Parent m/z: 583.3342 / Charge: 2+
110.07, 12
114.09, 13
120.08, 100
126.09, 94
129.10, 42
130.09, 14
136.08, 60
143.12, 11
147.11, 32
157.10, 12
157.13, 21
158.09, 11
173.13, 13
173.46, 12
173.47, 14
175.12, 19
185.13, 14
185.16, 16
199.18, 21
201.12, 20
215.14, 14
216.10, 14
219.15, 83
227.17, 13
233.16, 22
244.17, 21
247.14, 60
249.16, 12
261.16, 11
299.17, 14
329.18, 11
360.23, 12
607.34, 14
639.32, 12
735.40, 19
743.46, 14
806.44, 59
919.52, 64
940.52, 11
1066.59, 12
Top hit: no reliable match
Measured neutral mass: 1164.654 Da

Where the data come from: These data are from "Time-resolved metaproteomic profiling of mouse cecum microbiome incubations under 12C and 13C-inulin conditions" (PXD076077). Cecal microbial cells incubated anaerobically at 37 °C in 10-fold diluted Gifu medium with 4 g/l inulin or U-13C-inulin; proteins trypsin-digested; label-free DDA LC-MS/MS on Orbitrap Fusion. The enzyme used for digestion was trypsin. Instrument and fragmentation method: Orbitrap Fusion, HCD.